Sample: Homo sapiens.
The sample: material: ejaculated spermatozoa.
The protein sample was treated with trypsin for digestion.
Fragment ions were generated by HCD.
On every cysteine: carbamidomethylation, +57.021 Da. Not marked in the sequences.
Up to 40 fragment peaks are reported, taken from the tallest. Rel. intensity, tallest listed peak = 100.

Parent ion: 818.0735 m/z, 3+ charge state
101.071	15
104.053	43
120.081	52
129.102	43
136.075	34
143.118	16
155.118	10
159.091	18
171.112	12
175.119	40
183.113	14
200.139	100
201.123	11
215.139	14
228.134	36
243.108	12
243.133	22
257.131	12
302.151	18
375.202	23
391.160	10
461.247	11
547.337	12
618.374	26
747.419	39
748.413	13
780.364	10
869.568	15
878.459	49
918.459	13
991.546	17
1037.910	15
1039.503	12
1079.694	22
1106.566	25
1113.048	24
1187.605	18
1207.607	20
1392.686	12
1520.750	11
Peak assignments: 175.119 y1 +R, 547.337 y4 +MLK, 618.374 y5 +A, 747.419 y6 +E, 878.459 y7 +M, 991.546 y8 +I, 1106.566 y9 +D, 1207.607 y10 +T, 1392.686 y12 +NA, 918.459 y15 2+ +WKQ[Deamidated], 1039.503 y17 2+ +NQ, 1113.048 y18 2+ +F, 228.134 b2 +NL, 375.202 b3 +F, 200.139 a2, 243.108 int(NQ), 101.071 Imm-Q, 104.053 Imm-M, 120.081 Imm-F, 159.091 Imm-W
Top hit: NLFNQWKQ[Deamidated]NATDIMEAMLKR
How sure: 40%
Other contenders: NLFN[Deamidated]QWKQNATDIMEAMLKR, probability 30%; NLFNQ[Deamidated]WKQNATDIMEAMLKR, probability 20%; NLFNQWKQN[Deamidated]ATDIMEAMLKR, probability 10%
Source protein: A-kinase anchor protein 4 (AKAP4, Q5JQC9) | Neutral mass: 2451.199 Da